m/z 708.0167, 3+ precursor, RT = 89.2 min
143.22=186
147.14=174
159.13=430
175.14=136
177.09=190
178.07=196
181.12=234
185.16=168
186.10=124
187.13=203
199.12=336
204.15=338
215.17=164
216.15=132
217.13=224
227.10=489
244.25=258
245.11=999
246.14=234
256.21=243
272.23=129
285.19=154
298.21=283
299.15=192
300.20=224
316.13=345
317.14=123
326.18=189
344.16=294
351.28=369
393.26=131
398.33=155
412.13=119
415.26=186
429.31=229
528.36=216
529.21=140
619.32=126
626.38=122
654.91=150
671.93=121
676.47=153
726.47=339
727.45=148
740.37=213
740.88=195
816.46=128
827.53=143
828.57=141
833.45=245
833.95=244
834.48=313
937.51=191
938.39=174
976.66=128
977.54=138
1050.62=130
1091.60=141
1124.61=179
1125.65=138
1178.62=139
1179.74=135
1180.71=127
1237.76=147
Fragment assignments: 147.14 [y1] | 204.15 [y2] | 351.28 [y3] | 816.46 [y7] | 1124.61 [y9] | 1237.76 [y10] | 619.32 [y10(2+)] | 740.37 [y12(2+)] | 833.45 [y13(2+)] | 245.11 [b2] | 344.16 [b3] | 187.13 [y2-NH3] | 227.10 [b2-H2O] | 326.18 [b3-H2O] | 217.13 [a2] | 316.13 [a3] | 159.13 [immonium W] | 1125.65 [y9 M+1]
Sequence: EDVIWELLNH[Carbamidomethyl]AQEHFGK (0.65)

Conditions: Enzyme: trypsin. Fragmentation type: HCD. Low-resolution MS/MS; allow 0.5 m/z on fragment masses.